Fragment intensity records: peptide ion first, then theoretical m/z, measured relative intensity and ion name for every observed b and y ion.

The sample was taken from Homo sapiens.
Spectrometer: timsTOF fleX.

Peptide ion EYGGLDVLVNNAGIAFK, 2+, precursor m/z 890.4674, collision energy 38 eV
1487.8217;1920 <y15>
1430.8002;3445 <y14>
1260.6947;5962 <y12>
1174.5739;3577 <b11>
1145.6677;5830 <y11>
1046.5994;10000 <y10>
946.4880;3840 <b9>
933.5153;3906 <y9>
847.4196;8345 <b8>
834.4468;6621 <y8>
734.3356;9072 <b7>
720.4039;662 <y7>
635.2672;4900 <b6>
606.3610;5762 <y6>
535.3239;1987 <y5>
520.2402;3840 <b5>
407.1561;5498 <b4>
365.2183;8545 <y3>
350.1347;3047 <b3>
294.1812;8345 <y2>
293.1132;4172 <b2>

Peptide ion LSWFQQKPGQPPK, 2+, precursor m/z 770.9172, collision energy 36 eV
1200.6160;3901 <b10>
1007.5632;2340 <y9>
918.4832;1064 <b7>
879.5047;3689 <y8>
751.4461;4468 <y7>
623.3511;3901 <y6>
526.2984;3049 <y5>
341.2183;10000 <y3>

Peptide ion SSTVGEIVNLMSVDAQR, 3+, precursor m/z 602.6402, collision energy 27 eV
1132.5779;4736 <y10>
1131.5714;3835 <b11>
1033.5095;3533 <y9>
1000.5309;4888 <b10>
919.4666;4060 <y8>
887.4469;4285 <b9>
806.3825;3608 <y7>
773.4039;3835 <b8>
687.8559;5938 <y12++>
675.3420;9399 <y6>
674.3356;827 <b7>
588.3100;4736 <y5>
561.2515;827 <b6>
489.2416;5112 <y4>
403.6949;10000 <y7++>
375.1874;7896 <b4>
374.2146;3984 <y3>
303.1775;5415 <y2>

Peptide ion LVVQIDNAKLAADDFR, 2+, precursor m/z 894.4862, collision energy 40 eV
1348.6855;3257 <y12>
1235.6014;6514 <y11>
1120.5746;5815 <y10>
1094.6569;1395 <b10>
1006.5316;4651 <y9>
981.5728;6860 <b9>
935.4945;9185 <y8>
807.3995;8140 <y7>
782.4407;3022 <b7>
694.3155;8955 <y6>
668.3978;5117 <b6>
552.2413;8486 <y4>
437.2143;10000 <y3>
322.1874;9536 <y2>

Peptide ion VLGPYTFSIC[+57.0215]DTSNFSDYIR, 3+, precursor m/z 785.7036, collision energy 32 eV
1377.5740;4613 <y11>
1354.6348;4528 <b12>
1217.5433;5127 <y10>
1138.5602;2648 <b10>
1102.5164;2819 <y9>
1071.9755;6237 <y18++>
1043.4647;5980 <y17++>
1001.4687;9740 <y8>
978.5295;5726 <b9>
914.4366;10000 <y7>
865.4454;5811 <b8>
800.3937;5469 <y6>
789.3486;8542 <y13++>
778.4134;5296 <b7>
745.8326;5384 <y12++>
689.2906;8373 <y11++>
653.3253;5384 <y5>
631.3450;5469 <b6>
609.2753;4870 <y10++>
566.2933;5895 <y4>
551.7618;9316 <y9++>
530.2973;4271 <b5>
457.7220;8288 <y7++>
451.2664;4613 <y3>

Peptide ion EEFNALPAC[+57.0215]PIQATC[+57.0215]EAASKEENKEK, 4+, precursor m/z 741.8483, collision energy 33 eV
1523.7006;1709 <y13>
1131.0305;4836 <y20++>
1129.4983;1927 <b10>
1082.5040;3818 <y19++>
1062.5426;2291 <y9>
1046.9855;1782 <y18++>
1032.4456;1527 <b9>
991.5055;2073 <y8>
966.9702;4800 <y17++>
918.4438;2400 <y16++>
904.4734;2363 <y7>
872.4149;2036 <b8>
861.9018;10000 <y15++>
797.8725;3018 <y14++>
762.3539;3782 <y13++>
711.8301;3491 <y12++>
704.3250;6436 <b6>
591.2409;364 <b5>
518.2933;4219 <y4>
406.1609;2727 <b3>
276.1554;3127 <y2>
259.0925;3855 <b2>

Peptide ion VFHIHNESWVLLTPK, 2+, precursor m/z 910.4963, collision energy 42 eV
1249.6113;6201 <b10>
1186.6466;5801 <y10>
964.4636;6099 <b8>
943.5612;1100 <y8>
634.3460;10000 <b5>
497.2871;5298 <b4>
458.2973;6099 <y4>
384.2030;6699 <b3>

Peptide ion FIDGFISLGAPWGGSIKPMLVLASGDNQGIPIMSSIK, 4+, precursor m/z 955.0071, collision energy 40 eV
1618.8264;238 <b16>
1521.7915;592 <b30++>
1517.7628;210 <y15>
1465.2495;286 <b29++>
1462.7722;630 <y29++>
1446.7257;115 <y14>
1436.7388;468 <b28++>
1398.7429;620 <y27++>
1372.7095;582 <b27++>
1361.6888;620 <b13>
1359.6937;410 <y13>
1315.6880;1908 <b26++>
1304.6674;792 <b12>
1302.6722;620 <y12>
1258.1746;229 <b25++>
1257.1769;115 <y25++>
1229.6638;286 <b24++>
1187.6453;945 <y11>
1186.1478;1040 <b23++>
1156.6394;353 <y22++>
1150.6293;974 <b22++>
1118.5880;506 <b11>
1100.0974;601 <y21++>
1094.0872;1355 <b21++>
1073.6023;869 <y10>
1044.5530;945 <b20++>
1036.0499;115 <y20++>
1021.5353;1383 <b10>
988.0109;592 <b19++>
950.4982;1317 <b9>
945.5438;1775 <y9>
893.4767;1030 <b8>
888.5223;706 <y8>
873.9643;706 <b17++>
865.4613;439 <y17++>
815.9271;1498 <y16++>
780.3926;887 <b7>
775.4382;10000 <y7>
759.3851;659 <y15++>
723.8665;1030 <y14++>
693.3607;468 <b6>
680.3505;764 <y13++>
678.3855;611 <y6>
651.8397;592 <y12++>
594.3263;668 <y11++>
580.2766;1575 <b5>
565.3014;601 <y5>
537.3048;1021 <y10++>
444.7648;1011 <y8++>
434.2609;869 <y4>
433.2082;1393 <b4>
388.2227;553 <y7++>
376.1867;677 <b3>
347.2289;611 <y3>
261.1598;95 <b2>

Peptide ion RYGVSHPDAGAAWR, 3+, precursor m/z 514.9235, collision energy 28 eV
1040.4908;2123 <b10>
980.4697;1979 <y9>
912.4323;2266 <b8>
843.4108;8848 <y8>
746.3580;10000 <y7>
700.3525;8491 <b6>
693.8311;2517 <y13++>
631.3311;8599 <y6>
612.2994;3201 <y12++>
591.7861;6797 <b12++>
563.2936;8022 <b5>
560.2939;5864 <y5>
556.2676;2698 <b11++>
534.2545;1223 <y10++>
520.7490;4424 <b10++>
503.2725;3130 <y4>
492.2383;5288 <b9++>
476.2616;3452 <b4>
456.7198;2338 <b8++>
432.2354;2734 <y3>
422.2090;9282 <y8++>
361.1983;1655 <y2>
350.6799;2842 <b6++>

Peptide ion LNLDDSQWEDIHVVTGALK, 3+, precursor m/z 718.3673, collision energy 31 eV
1181.6525;3516 <y11>
1052.6099;3425 <y10>
1020.5052;2421 <y18++>
972.4421;1553 <b8>
963.4838;10000 <y17++>
947.4525;1506 <b17++>
937.5829;2329 <y9>
911.9340;3652 <b16++>
906.9418;3882 <y16++>
849.4283;4292 <y15++>
824.4988;594 <y8>
791.9149;3152 <y14++>
786.3628;2649 <b7>
748.3988;4202 <y13++>
687.4399;2101 <y7>
684.3695;4109 <y12++>
658.3043;3882 <b6>
591.3299;5342 <y11++>
588.3715;3425 <y6>
571.2722;3562 <b5>
489.3031;4658 <y5>
469.2951;4202 <y9++>
456.2453;1370 <b4>
388.2554;2238 <y4>
341.2183;3379 <b3>
228.1343;5024 <b2>

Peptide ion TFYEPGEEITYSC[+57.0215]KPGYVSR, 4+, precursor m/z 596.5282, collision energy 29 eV
966.4825;4453 <y8>
953.3887;7500 <b8>
921.9382;5703 <y16++>
844.9011;9844 <y14++>
824.3461;2344 <b7>
806.4519;1875 <y7>
715.8585;7031 <y12++>
678.3569;10000 <y6>
659.3165;9609 <y11++>
638.2820;2578 <b5>
608.7926;6250 <y10++>
541.2293;6875 <b4>
527.2609;3906 <y9++>
483.7449;5547 <y8++>
361.2194;5234 <y3>

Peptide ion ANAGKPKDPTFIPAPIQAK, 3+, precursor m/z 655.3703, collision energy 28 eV
1240.6685;1666 <b12>
980.5160;2430 <b10>
854.4932;3333 <y16++>
837.5193;4932 <y8>
782.4155;3818 <b8>
761.9351;2014 <y14++>
724.4352;10000 <y7>
669.3643;8613 <b13++>
667.3886;3611 <b7>
627.3824;4514 <y6>
620.8379;6738 <b12++>
591.8477;6807 <y11++>
556.3453;4375 <y5>
490.7616;5210 <b10++>
419.2633;6528 <y8++>
362.7213;9375 <y7++>
346.2085;4792 <y3>

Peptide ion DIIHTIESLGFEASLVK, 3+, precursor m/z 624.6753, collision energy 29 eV
1079.5731;4402 <b10>
1022.5517;2957 <b9>
909.4677;10000 <b8>
850.4669;5532 <y8>
822.4538;3835 <y15++>
822.4356;2957 <b7>
793.4454;2452 <y7>
765.9117;4592 <y14++>
757.3803;5093 <b14++>
693.3930;3711 <b6>
646.3770;3333 <y6>
580.3090;2642 <b5>
540.2902;5977 <b10++>
517.3344;4780 <y5>
511.7795;5347 <b9++>
479.2613;3584 <b4>
455.2375;7798 <b8++>
446.2973;4653 <y4>
397.2263;4150 <y7++>